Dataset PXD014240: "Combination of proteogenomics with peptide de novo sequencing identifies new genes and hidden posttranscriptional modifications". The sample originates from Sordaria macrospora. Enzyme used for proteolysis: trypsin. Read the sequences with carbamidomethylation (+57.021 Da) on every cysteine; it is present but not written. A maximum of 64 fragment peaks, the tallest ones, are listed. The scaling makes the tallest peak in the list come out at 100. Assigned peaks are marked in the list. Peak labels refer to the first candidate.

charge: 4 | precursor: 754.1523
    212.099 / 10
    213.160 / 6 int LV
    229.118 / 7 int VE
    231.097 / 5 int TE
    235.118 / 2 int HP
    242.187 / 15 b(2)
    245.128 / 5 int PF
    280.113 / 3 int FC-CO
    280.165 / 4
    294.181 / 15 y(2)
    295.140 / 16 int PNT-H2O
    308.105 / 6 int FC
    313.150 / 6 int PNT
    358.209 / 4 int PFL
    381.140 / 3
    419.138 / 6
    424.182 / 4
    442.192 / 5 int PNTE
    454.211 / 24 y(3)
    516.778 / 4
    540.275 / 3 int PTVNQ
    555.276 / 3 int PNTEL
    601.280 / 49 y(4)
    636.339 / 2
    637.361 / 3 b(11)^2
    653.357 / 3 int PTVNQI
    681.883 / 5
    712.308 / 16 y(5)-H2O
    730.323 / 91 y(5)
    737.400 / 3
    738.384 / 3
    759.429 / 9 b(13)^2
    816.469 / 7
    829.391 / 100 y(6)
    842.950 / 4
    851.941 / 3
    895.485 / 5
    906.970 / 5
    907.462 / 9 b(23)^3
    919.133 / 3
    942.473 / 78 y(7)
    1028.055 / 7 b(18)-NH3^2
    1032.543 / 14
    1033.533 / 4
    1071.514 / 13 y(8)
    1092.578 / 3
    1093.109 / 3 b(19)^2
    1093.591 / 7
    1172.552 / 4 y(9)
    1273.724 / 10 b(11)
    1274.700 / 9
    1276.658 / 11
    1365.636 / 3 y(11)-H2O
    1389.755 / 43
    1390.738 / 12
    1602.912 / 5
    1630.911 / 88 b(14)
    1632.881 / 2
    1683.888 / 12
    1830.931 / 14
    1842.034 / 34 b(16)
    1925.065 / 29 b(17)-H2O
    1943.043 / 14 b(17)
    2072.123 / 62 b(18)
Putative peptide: IKPTVNQIEIHPFLPNTELVEFCFK
Match confidence: confident
Theoretical neutral mass: 3012.5783 Da | Precursor mass error: +0.6 ppm | Matched intensity: 78% | Cleavages seen: 12 of 24 | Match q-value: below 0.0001 | Protein match: NADP-dependent oxidoreductase domain-containing protein (SMACR_05610, A0A8S8ZPD0) | Protein's organism: Sordaria macrospora